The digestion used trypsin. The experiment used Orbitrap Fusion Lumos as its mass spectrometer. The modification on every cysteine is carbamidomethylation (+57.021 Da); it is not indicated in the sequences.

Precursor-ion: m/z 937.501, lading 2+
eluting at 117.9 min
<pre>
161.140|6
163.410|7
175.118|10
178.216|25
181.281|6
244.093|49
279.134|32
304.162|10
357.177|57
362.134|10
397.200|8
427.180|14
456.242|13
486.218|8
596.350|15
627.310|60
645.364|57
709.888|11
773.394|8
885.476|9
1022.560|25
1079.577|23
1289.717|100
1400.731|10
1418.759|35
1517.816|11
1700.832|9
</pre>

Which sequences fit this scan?
DQLVEPLGPGLKPPEER, probability 99%

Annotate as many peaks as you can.
175.12 y1
244.09 b2
304.16 y2
357.18 b3
456.24 b4
627.31 y5
645.36 y12^2
709.89 y13^2
1022.56 y9
1079.58 y10
1289.72 y12
1400.73 y13-18
1418.76 y13
1517.82 y14

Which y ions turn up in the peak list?
y1, y2, y5, y9, y10, y12, y13 and y14.

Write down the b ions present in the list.
b2, b3 and b4.